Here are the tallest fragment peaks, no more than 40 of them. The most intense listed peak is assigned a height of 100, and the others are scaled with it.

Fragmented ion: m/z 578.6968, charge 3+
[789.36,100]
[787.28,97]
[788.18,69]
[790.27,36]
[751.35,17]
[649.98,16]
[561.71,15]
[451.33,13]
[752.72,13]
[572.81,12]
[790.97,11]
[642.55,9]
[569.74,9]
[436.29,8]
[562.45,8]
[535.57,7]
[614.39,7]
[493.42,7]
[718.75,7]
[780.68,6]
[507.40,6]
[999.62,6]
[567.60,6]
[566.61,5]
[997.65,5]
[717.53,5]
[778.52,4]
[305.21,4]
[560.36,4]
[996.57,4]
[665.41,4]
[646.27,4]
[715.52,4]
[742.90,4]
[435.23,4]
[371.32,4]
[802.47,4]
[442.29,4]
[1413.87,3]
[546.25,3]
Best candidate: [+304.2071]-MAASSVK[+304.2071]K[+304.2071]
Est. probability: 0.99
Molecular formula: C58[13C]21H139N13[15N]6O20S
Monoisotopic mass: 1733.0691 Da
Bonds covered: 6 of 7
Residues the ladder does not order: A3-S4
Fragment ions:
ion	m/z
y1 +K[+304.2071]	451.33
y2²⁺ +K[+304.2071]	442.29
y4²⁺ +SV	535.57
y6²⁺ +AS	614.39
y7²⁺ +A	649.98
b1 +[+304.2071]-M	436.29
b2 +A	507.40
b4 +AS	665.41
b5 +S	752.72
b7²⁺ +VK[+304.2071]	642.55
b3-H2O	560.36
precursor-H2O³⁺	572.81

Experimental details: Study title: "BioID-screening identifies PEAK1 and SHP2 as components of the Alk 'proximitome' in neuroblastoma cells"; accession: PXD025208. Species: Homo sapiens. Conditions of this sample: strain: neuroblastoma cell line expressing inducible ALK-BirA*; material: cells; extract: streptavidin pull-down of biotinylated proteins. Cleaved with trypsin. Peptides were fragmented with CID and the spectra were recorded on Orbitrap Fusion Lumos. MS2 resolution: low (0.5 m/z tolerance).